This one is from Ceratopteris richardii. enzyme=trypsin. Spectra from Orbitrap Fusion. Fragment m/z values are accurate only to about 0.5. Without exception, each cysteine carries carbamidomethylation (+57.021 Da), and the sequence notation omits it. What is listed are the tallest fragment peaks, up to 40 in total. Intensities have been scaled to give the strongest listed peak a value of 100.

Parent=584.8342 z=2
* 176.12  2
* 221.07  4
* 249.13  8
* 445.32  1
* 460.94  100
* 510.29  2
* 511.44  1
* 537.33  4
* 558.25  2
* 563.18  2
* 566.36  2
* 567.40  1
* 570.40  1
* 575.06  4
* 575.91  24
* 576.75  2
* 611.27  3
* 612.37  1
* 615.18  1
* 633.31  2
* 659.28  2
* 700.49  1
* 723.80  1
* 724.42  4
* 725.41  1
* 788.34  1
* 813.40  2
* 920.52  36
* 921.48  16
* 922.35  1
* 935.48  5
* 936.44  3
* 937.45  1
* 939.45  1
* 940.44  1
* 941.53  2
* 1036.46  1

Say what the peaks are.
y4 = 510.29, y5 = 611.27, y6 = 724.42, y8 = 920.52, y8++ = 460.94, b2 = 249.13, a2 = 221.07, prec-H2O++ = 575.91, y5 13C = 612.37, y6 13C = 725.41, y8 13C = 921.48

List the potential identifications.
FTPVLTSIYK
Probability: 99%

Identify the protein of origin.
protein-disulfide reductase (KP509_32G016200, A0A8T2QR32), residues 234 to 243.

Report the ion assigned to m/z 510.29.
Peak at m/z 510.29, assigned y4: the last 4 residues (SIYK), charge 1+.